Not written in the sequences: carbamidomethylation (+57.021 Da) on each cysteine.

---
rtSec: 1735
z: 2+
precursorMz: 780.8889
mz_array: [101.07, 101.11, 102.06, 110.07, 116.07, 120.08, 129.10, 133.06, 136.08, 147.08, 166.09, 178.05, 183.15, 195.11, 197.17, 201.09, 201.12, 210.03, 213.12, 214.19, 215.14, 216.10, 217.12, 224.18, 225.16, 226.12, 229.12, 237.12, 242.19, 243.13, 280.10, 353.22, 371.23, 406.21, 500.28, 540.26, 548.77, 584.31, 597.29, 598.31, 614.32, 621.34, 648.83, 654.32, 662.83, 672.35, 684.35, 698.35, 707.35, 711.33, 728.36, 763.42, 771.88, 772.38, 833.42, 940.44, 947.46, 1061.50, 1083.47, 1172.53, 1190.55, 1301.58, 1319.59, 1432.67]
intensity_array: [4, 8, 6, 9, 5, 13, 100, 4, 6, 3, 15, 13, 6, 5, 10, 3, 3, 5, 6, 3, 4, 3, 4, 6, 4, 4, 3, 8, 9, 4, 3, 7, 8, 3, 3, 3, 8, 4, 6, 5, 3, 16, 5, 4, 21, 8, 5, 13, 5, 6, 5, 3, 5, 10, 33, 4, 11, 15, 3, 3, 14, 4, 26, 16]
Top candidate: KLEENNPDRVEAF
ID confidence: 0.99
Modified residues: none | Intensity explained: 60% | Bonds covered: 11 of 12 | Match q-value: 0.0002
Labelled peaks:
a1: 101.11
imm(E): 102.06
imm(F): 120.08
y1: 166.09
int EA: 201.09
int VE-CO: 201.12
a2: 214.19
int LE-CO: 215.14
b2-H2O: 224.18
b2-NH3: 225.16
int VE: 229.12
y2: 237.12
b2: 242.19
int LE: 243.13
b3-H2O: 353.22
b3: 371.23
b4: 500.28
b9-NH3²⁺: 540.26
b9²⁺: 548.77
b5-NH3: 597.29
b10²⁺: 598.31
b5: 614.32
y5: 621.34
b11-NH3²⁺: 654.32
b11²⁺: 662.83
b12²⁺: 698.35
b6-NH3: 711.33
b6: 728.36
prec-H2O²⁺: 771.88
prec-NH3²⁺: 772.38
y7: 833.42
b8: 940.44
y8: 947.46
y9: 1061.50
y10-H2O: 1172.53
y10: 1190.55
y11-H2O: 1301.58
y11: 1319.59
y12: 1432.67

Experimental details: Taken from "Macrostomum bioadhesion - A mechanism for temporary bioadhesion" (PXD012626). Taxonomy: Macrostomum lignano. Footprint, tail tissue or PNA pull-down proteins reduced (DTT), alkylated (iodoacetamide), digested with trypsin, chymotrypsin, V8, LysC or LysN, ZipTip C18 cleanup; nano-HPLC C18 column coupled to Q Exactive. Digestion of the proteins employed Lys-N. Peptides were fragmented with HCD and the spectra were recorded on Q Exactive.